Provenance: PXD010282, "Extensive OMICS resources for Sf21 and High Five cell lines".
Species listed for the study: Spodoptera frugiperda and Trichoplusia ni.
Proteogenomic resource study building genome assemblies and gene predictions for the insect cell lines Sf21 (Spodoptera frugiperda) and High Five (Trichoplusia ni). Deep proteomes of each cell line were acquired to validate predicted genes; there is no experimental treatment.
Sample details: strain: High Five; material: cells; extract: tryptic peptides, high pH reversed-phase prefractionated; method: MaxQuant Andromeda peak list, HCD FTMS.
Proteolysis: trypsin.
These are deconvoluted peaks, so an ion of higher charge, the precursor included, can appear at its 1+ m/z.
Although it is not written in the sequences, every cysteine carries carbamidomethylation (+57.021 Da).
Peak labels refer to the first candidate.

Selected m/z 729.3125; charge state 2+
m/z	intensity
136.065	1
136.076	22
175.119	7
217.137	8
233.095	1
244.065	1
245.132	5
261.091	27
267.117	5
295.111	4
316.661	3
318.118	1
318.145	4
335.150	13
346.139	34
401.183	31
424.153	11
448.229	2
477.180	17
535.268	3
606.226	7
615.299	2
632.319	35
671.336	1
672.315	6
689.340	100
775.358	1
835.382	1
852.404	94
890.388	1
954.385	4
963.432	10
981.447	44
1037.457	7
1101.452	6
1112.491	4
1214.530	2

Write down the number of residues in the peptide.
12 residues in total.

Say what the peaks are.
136.076 imm Y, 175.119 y1, 233.095 int. ME-CO, 261.091 int. ME, 267.117 int. YM-CO, 295.111 int. YM, 318.145 a3, 335.150 y2, 346.139 b3, 424.153 int. YME, 448.229 y3, 477.180 b4, 535.268 y4, 606.226 b5, 615.299 y5-NH3, 632.319 y5, 671.336 y6-H2O, 672.315 y6-NH3, 689.340 y6, 835.382 y7-NH3, 852.404 y7, 963.432 y8-H2O, 981.447 y8, 1112.491 y9

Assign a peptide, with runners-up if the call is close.
(-17.03)-QAYMEYGPSICR
Confidence: confident

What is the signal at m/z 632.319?
Assignment for m/z 632.319: y5, i.e. the last 5 residues (PSICR), charge 1+.

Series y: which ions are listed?
y1, y2, y3, y4, y5, y6, y7, y8 and y9.

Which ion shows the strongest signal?
The peak at m/z 689.340 belongs to y6, i.e. the last 6 residues (GPSICR), charge 1+.